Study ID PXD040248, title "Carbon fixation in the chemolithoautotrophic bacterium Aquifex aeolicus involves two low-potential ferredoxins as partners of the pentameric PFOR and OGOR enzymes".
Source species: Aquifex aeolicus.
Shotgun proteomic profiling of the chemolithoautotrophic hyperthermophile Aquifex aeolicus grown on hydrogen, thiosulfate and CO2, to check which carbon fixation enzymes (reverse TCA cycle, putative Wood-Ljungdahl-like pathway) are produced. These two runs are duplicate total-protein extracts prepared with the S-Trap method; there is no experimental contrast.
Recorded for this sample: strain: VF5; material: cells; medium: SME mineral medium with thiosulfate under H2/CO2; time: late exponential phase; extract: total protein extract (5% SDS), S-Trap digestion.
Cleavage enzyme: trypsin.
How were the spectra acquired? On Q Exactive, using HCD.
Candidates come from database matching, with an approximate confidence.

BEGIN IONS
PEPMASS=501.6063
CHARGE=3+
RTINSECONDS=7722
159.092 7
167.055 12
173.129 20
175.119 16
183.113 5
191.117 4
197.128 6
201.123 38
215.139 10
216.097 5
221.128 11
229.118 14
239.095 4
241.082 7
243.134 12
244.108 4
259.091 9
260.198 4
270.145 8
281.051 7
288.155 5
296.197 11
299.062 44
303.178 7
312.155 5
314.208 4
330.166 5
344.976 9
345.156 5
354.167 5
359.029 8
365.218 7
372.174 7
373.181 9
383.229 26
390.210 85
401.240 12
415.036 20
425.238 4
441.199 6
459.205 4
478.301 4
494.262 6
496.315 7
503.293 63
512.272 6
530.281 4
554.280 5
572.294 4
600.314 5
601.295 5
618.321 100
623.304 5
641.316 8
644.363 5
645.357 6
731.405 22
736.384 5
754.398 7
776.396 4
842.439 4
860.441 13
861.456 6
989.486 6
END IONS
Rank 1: LSLSIEELDISQR
Confidence: 0.99
Mods: none
Molecular formula: C64H111N17O24
Bonds covered: 11 of 12
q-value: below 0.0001
Protein match: DNA-directed RNA polymerase subunit alpha (rpoA, O66483)
Position in protein: 248-260
Species: Aquifex aeolicus
Precursor neutral mass: 1501.797 Da
Matched peaks: 173.129 -> a(2), 175.119 -> y(1), 183.113 -> b(2)-H2O, 201.123 -> b(2), 215.139 -> int. IE-CO, 216.097 -> int. SQ, 229.118 -> int. LD, 241.082 -> int. EE-H2O, 243.134 -> int. IE, 259.091 -> int. EE, 270.145 -> int. SLS-H2O, 288.155 -> int. SLS, 296.197 -> b(3)-H2O, 303.178 -> y(2), 312.155 -> int. SIE-H2O, 314.208 -> b(3), 330.166 -> int. SIE, 354.167 -> int. IEE-H2O, 372.174 -> int. IEE, 373.181 -> y(3)-NH3, 383.229 -> b(4)-H2O, 390.210 -> y(3), 401.240 -> b(4), 459.205 -> int. SIEE, 496.315 -> b(5)-H2O, 503.293 -> y(4), 600.314 -> y(5)-H2O, 601.295 -> y(5)-NH3, 618.321 -> y(5), 731.405 -> y(6), 754.398 -> b(7)-H2O, 842.439 -> y(7)-H2O, 860.441 -> y(7), 989.486 -> y(8)